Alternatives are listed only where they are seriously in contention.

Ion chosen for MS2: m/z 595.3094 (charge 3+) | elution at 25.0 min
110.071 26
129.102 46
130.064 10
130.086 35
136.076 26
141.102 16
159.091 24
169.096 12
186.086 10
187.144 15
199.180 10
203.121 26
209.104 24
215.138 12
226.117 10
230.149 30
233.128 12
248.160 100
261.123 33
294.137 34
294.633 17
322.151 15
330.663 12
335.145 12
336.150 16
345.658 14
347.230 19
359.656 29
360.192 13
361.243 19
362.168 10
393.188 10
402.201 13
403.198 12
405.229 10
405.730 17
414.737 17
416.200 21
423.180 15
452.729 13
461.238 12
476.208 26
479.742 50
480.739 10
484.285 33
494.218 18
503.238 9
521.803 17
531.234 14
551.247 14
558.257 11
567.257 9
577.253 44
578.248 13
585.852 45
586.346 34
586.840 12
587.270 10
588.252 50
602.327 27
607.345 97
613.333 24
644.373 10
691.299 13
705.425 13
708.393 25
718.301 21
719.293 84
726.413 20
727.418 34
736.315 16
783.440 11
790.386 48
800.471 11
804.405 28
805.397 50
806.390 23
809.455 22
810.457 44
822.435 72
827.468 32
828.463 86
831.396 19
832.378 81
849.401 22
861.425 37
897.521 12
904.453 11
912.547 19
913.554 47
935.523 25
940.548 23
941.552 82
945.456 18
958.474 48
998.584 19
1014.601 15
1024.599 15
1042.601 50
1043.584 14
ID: QGPQHGMLINTPYVTK - secure
Modified residues: none | Elemental formula: C79H126N22O23S | Precursor error: -1.3 ppm | Explained intensity: 38% | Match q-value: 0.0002 | Stretches of unproven order: Q1-G2, P3-M7, P12-Y13, T15-K16
Matched peaks: y2 = 248.16; y3 = 347.23; y5 = 607.35; y6 = 708.39; y7 = 822.44; y8 = 935.52; b2 = 186.09; b7 = 736.32; b8 = 849.40; y1-H2O = 129.10; y1-NH3 = 130.09; y2-H2O = 230.15; b4-H2O = 393.19; b5-NH3 = 531.23; b6-H2O = 587.27; b6-NH3 = 588.25; b6-H2O^2+ = 294.14; b6-NH3^2+ = 294.63; b7-H2O = 718.30; b7-NH3 = 719.29; b7-H2O^2+ = 359.66; b8-H2O = 831.40; b8-NH3 = 832.38; b8-H2O^2+ = 416.20; b9-NH3 = 945.46; internal PYV = 360.19; internal TPY = 362.17; internal TPYV = 461.24; H immonium = 110.07; Y immonium = 136.08
Likely interfering peptide: RVLDELTLTK (2+, m/z 594.35): y3 = 361.24; b4 = 484.29; b5 = 613.33; b6 = 726.41; b8 = 940.55

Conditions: The protein sample was treated with trypsin for digestion. MS/MS on Orbitrap Fusion Lumos, fragmentation by HCD.